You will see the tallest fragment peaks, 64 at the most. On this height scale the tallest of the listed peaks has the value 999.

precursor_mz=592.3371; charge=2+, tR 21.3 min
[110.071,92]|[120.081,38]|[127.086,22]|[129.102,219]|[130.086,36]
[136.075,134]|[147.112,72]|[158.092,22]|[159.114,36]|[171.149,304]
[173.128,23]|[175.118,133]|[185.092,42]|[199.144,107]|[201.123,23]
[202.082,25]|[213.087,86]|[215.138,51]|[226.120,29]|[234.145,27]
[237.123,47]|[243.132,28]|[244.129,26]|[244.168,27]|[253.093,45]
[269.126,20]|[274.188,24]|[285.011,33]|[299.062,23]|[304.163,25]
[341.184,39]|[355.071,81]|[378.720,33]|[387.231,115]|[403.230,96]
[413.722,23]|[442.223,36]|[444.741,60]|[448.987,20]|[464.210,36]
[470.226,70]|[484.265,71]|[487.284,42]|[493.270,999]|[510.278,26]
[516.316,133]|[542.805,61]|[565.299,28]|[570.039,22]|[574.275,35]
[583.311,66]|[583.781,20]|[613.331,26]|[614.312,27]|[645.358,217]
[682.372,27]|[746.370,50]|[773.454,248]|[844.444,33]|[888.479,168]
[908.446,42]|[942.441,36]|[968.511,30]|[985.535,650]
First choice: VVPDKEIVER
Conf.: 0.99
PTMs: none; Formula: C52H90N14O17; Error: -1.0 ppm; Bond coverage: 9 of 9; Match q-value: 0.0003; Observed mass: 1182.660 Da
Fragment matches: 158.09 y1-NH3; 171.15 a2; 175.12 y1; 185.09 PD-CO internal; 199.14 b2; 213.09 PD internal; 215.14 EI-CO internal; 243.13 EI internal; 244.13 DK internal; 304.16 y2; 341.18 PDK internal; 378.72 y6-NH3(2+); 387.23 y6(2+); 403.23 y3; 444.74 y7(2+); 470.23 PDKE internal; 484.27 y8-H2O(2+); 493.27 y8(2+); 516.32 y4; 542.81 y9(2+); 583.31 PDKEI internal; 645.36 y5; 773.45 y6; 888.48 y7; 968.51 y8-NH3; 985.54 y8

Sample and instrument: The sample analysed here came from Drosophila melanogaster. The study asks how the ER protein Gore-tex/Osiris23 (Gox) drives nanopore formation in Drosophila olfactory hair cuticle through ER-phagy and endocytosis. Affinity purification mass spectrometry of tagged Gox expressed in S2 cells was used to find interacting proteins, and a PTM analysis mapped Gox ubiquitination sites. Experimental condition: strain: Schneider 2 (S2) cells; material: cultured cells; medium: Sf-900II serum-free medium. The peptides come from proteins digested with trypsin.